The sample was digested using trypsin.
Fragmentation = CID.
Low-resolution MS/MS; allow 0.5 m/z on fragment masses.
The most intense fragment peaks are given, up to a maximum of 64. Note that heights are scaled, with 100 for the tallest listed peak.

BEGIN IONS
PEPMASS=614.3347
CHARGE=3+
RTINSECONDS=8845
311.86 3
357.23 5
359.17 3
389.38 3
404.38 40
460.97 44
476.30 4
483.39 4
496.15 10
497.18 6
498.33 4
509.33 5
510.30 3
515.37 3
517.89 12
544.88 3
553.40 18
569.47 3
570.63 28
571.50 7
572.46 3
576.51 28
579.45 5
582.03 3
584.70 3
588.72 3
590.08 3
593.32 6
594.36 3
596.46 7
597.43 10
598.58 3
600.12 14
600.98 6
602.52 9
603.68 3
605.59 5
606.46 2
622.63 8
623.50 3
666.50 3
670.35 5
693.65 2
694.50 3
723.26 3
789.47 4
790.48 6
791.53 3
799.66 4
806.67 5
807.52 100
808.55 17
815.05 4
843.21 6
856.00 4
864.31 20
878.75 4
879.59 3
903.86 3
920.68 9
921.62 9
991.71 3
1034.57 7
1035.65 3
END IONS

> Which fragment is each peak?
ion	m/z
b8++	404.38
y8++	460.97
y4+	476.30
y9++ or b10++	517.89
y10++	553.40
y12++	666.50
y7+ or b8+	807.52
y16++	864.31
y8+	920.68
b9+	921.62

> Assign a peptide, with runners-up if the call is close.
(+43.01)-APGQILLANLPSFSNQK (probable)

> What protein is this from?
Uncharacterized protein YtxK (ytxK, P37876), residues 296 to 312.

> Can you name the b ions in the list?
b8 and b9.

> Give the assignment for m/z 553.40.
The identity of the m/z 553.40 peak is y10++: the last 10 residues (ANLPSFSNQK), charge 2+.